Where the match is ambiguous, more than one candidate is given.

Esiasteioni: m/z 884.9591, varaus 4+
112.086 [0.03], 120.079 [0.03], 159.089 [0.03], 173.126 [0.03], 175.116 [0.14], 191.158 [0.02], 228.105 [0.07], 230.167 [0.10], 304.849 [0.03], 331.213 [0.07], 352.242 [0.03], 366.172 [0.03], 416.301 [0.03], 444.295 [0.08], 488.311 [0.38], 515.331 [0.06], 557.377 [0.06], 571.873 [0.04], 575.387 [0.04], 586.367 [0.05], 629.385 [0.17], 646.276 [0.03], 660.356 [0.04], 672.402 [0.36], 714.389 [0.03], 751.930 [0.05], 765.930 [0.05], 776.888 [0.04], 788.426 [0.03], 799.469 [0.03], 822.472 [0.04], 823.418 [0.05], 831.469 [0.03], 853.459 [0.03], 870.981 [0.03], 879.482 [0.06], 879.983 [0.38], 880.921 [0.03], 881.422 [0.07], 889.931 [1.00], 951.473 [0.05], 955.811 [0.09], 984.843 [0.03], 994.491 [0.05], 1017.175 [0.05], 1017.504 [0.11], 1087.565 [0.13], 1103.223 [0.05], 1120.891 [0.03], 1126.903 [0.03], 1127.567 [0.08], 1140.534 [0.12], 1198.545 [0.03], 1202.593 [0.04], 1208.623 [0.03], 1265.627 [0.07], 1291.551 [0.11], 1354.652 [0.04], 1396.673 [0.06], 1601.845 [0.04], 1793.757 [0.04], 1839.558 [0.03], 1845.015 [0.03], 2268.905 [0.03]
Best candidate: (tmt)-TILN(deam)K(tmt)IDSGELDPERMGSGIQYGDISLR
Posterior probability: 0.99
Next best: none
PTMs: a TMT 6/10/11-plex tag on the N-terminus, deamidation on N4 and a TMT 6/10/11-plex tag on K5 | Precursor error: -14.8 ppm | Explained intensity: 74% | From protein: Ras-related protein Rab-4B (Rab4b, Q91ZR1) | Protein positions: 168-195 | Species: Mus musculus | Measured neutral mass: 3535.807 Da
Ion assignments:
175.116 y1
488.311 y4
660.356 y6
823.418 y7
951.473 y8
1265.627 y12
1396.673 y13
776.888 y14^2+
889.931 y16^2+
1140.534 y21^2+
955.811 y24^3+
331.213 b1
444.295 b2
557.377 b3
672.402 b4
515.331 b5^2+
571.873 b6^2+
629.385 b7^2+
765.930 b10^2+
822.472 b11^2+
879.983 b12^2+
714.389 b15^3+
1017.175 b24^3+
880.921 y16-H2O^2+
881.422 y16-NH3^2+
870.981 b12-H2O^2+
416.301 a2
586.367 internal LN(deam)K(tmt)
112.086 immonium R-NH3
230.167 cleaved tag
1017.504 b24^3+ isotope

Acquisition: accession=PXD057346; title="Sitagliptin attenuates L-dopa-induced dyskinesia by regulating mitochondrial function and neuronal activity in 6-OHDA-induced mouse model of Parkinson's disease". Organism(s): Mus musculus. The sample: run type: fraction series; material: striatum; mixed conditions: vehicle + L-dopa and sitagliptin + L-dopa; fraction: fraction 01. Enzyme: trypsin. The peptide ions were fragmented by HCD; the mass spectrometer was Orbitrap Exploris 240.